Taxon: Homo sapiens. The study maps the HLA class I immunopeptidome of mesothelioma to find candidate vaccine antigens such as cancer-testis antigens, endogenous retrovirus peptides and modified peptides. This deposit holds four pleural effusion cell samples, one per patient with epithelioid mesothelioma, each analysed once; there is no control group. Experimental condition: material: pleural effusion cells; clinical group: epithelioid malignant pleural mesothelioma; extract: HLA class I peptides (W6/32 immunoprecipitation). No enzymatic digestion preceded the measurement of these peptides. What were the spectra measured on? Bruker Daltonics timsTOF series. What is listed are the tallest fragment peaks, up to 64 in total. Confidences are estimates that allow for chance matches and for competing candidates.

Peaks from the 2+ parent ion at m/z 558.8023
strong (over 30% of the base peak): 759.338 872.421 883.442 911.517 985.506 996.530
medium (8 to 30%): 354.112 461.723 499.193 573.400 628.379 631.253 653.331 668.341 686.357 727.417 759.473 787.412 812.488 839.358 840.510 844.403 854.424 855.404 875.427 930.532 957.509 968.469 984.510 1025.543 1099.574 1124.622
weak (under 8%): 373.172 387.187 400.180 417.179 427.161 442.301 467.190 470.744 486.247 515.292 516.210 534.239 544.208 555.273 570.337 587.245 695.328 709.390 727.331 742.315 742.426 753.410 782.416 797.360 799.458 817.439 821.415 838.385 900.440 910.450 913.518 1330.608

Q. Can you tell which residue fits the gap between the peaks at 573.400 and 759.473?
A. Between the peaks lies a gap of 186.073, matching tryptophan (W), for which the residue mass is 186.079.

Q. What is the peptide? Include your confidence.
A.
1) GEGNWSKILL | confident, 99%

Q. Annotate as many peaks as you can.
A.
872.421,b8
759.338,b7
985.506,b9
855.404,b8-NH3
957.509,a9
759.473,y6
930.532,y8
573.400,y5
631.253,b6
854.424,b8-H2O
968.469,b9-NH3
742.315,b7-NH3
913.518,y8-NH3
515.292,int WSKI
516.210,a5
544.208,b5
442.301,int SKIL

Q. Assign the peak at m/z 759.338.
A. m/z 759.338: b7, the first 7 residues (GEGNWSK), charge 1+.

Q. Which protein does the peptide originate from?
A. Telomeric repeat-binding factor 1 (TERF1, P54274), residues 399 to 408.

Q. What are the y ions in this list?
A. y5, y6 and y8.